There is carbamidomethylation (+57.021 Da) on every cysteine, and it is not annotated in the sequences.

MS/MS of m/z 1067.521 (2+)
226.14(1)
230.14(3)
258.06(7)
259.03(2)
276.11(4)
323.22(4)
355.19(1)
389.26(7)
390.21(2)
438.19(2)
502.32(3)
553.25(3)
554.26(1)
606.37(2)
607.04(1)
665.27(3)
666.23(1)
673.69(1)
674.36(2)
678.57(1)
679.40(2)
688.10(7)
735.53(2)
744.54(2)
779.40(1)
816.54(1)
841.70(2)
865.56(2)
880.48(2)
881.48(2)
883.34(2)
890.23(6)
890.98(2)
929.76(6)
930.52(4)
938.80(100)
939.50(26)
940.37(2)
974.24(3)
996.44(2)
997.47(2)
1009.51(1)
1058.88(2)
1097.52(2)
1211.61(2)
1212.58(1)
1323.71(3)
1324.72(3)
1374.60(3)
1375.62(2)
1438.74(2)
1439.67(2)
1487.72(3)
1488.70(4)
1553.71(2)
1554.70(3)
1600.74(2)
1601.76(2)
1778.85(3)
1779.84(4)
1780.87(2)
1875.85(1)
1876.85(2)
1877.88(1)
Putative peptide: WAPPKDDGGSEITN(+0.98)YILEK (long shot, 30%) / other (likely, 70%)
Labelled peaks: 276.11: y2, 389.26: y3, 502.32: y4, 665.27: y5, 881.48: y7, 1439.67: y13, 1554.70: y14, 1779.84: y16, 938.80: y17(2+), 258.06: b2, 355.19: b3, 553.25: y9-H2O(2+), 230.14: a2, 390.21: y3 iso1, 666.23: y5 iso1, 1780.87: y16 iso1

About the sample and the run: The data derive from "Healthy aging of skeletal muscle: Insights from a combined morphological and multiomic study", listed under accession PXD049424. Sample organism: Homo sapiens. The sample: material: skeletal muscle biopsy; clinical group: healthy (no neuromuscular disorder); extract: whole tissue protein lysate, tryptic digest. The enzyme used for digestion was trypsin. Spectra were acquired by HCD fragmentation; the instrument was Orbitrap Fusion Lumos. Expect fragment mass errors of up to 0.5 m/z.